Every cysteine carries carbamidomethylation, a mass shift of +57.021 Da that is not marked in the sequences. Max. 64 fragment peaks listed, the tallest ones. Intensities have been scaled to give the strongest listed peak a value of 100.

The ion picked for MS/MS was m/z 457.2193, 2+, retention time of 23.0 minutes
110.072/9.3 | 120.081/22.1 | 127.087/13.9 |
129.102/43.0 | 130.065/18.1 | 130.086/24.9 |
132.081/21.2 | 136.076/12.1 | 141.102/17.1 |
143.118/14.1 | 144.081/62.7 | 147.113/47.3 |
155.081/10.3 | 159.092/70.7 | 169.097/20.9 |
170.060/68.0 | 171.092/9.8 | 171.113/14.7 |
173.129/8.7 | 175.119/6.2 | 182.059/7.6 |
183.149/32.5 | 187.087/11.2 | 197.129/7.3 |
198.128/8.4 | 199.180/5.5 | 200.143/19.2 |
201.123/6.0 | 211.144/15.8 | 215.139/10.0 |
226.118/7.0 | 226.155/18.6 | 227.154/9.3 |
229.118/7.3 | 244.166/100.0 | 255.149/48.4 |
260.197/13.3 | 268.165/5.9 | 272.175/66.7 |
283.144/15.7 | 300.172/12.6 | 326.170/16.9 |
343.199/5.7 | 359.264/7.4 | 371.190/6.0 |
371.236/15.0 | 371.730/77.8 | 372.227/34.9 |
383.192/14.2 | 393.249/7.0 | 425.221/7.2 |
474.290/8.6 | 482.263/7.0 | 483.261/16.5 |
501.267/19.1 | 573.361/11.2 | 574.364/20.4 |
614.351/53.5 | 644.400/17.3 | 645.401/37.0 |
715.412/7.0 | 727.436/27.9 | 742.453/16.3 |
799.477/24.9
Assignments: 129.102: y(1)-H2O; 130.086: y(1)-NH3; 136.076: imm(Y); 147.113: y(1); 260.197: y(2); 359.264: y(3); 425.221: precursor-CH4SO++
Likeliest peptide: M[Oxidation]YDEVLK
Match confidence: 90%
PTMs: oxidation on M1; Chemical formula: C40H64N8O14S; Calculated monoisotopic mass: 912.4263 Da; Intensity explained: 11%; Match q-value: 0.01; Protein's organism: Saccharomyces cerevisiae; Neutral mass: 912.424 Da; Order not fixed by the main ion series: M1-E4
Likely also present: WLIEGAPK, charge 2, m/z 457.26; its peaks: 244.166: y(2); 300.172: b(2); 372.227: y(4); 501.267: y(5); 614.351: y(6); 727.436: y(7)

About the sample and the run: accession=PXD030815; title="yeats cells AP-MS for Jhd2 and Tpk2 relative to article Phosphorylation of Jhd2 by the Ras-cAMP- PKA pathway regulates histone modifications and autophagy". The origin of the sample is Saccharomyces cerevisiae. Sample details: material: affinity-purified protein complexes from cell lysate; medium: YPD rich medium; time: grown to OD600 1.0; extract: anti-FLAG or IgG bead affinity purification, on-bead trypsin digest. Digestion enzyme: trypsin. The fragmentation method was HCD, and the measurements were made on Q Exactive HF.